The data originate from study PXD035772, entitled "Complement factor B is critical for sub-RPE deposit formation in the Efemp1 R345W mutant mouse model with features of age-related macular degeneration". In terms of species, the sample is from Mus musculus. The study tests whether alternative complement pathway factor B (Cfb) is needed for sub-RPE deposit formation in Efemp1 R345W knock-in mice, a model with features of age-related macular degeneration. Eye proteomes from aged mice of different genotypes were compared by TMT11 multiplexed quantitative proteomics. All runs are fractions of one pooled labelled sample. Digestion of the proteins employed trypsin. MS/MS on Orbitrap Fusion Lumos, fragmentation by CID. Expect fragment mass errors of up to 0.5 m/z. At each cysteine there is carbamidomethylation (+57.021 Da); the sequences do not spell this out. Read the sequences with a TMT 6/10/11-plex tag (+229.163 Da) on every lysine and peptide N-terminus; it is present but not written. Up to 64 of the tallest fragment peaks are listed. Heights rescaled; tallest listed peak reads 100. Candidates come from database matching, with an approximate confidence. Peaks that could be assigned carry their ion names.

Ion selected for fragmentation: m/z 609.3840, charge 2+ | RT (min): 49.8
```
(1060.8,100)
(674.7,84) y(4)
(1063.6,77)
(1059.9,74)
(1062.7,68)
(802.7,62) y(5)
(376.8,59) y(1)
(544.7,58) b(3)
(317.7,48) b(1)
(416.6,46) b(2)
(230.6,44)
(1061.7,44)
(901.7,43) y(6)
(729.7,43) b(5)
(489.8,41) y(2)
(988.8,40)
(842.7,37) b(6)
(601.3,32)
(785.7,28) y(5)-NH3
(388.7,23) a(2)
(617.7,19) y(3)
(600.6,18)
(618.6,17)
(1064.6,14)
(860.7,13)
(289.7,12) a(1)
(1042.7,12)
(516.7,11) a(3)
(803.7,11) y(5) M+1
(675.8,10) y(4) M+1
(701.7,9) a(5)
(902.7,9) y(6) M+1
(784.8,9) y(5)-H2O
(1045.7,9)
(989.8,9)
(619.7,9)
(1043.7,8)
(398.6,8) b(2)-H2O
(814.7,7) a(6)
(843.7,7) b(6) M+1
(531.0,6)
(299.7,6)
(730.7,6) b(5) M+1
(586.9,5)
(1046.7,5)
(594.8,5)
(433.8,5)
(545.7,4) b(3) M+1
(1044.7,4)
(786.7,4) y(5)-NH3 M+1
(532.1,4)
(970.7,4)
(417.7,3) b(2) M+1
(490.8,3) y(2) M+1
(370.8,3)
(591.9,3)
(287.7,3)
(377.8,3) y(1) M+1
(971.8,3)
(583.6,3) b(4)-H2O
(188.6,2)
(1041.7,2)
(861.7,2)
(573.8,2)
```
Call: SVQGQLK
Certainty: high
Other candidates: n/a
Molecular formula: C48[13C]8H98N12[15N]2O15 | Monoisotopic mass: 1216.7545 Da | Mass error: -0.9 ppm | Intensity explained: 52% | Bonds covered: 6 of 6 | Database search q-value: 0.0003 | Source protein: Myosin-3 (Myh3, P13541) | Position in protein: 1646-1652 | Organism: Mus musculus